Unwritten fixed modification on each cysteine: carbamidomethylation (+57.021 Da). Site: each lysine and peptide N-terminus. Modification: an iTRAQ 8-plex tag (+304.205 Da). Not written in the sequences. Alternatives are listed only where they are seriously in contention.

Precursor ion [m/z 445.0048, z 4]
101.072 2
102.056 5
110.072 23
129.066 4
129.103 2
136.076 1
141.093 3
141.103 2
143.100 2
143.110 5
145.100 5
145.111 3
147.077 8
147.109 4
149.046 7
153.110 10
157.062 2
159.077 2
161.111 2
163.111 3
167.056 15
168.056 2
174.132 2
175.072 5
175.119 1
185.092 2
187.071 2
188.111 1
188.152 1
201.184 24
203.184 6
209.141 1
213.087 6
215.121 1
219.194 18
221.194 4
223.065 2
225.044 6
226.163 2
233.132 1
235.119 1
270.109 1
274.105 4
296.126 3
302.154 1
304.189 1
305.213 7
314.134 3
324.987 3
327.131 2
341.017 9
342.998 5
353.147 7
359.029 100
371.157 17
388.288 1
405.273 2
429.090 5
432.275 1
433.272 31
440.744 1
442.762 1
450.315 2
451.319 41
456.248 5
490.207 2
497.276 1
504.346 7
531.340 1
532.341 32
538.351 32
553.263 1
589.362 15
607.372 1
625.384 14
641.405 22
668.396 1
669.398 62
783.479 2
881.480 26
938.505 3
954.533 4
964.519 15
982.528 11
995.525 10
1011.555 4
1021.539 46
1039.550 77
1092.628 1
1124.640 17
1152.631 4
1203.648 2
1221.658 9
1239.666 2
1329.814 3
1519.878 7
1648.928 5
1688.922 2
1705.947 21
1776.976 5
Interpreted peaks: y1 451.319, y1++ 226.163, y2 538.351, y3 625.384, y7 1011.555, b1 433.272, b2 532.341, b3 669.398, b5 881.480, b6 982.528, b7 1039.550, b8 1152.631, b9 1239.666, y3-H2O 607.372, y3-H2O++ 304.189, y7-H2O++ 497.276, b6-H2O 964.519, b7-H2O 1021.539, b9-H2O 1221.658, a1 405.273, a2 504.346, a3 641.405, a6 954.533, a8 1124.640, int SS-CO 147.077, int SS-H2O 157.062, int TG 159.077, int SS 175.072, int PD-CO 185.092, int PD 213.087, int HP 235.119, int DTG 274.105, int PDT-H2O 296.126, int PDT 314.134, int PDTG 371.157, immonium Q 101.072, immonium H 110.072, cleaved tag 305.213
Best candidate: QVHPDTGISSK
Estimated confidence: 0.98
Could also be: none in contention
Precursor error: -5.1 ppm; Backbone bonds with an ion: 10 of 10; Measured neutral mass: 1775.990 Da; Order taken from the database: none

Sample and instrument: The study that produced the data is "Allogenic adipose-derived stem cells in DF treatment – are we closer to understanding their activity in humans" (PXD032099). Sample origin: Homo sapiens. The sample: material: wound scraping; clinical group: neuropathic diabetic foot ulcer. Digestion protease: trypsin. MS instrument: Q Exactive. Processing: isotope clusters collapsed and converted to charge 1; other peaks left as measured.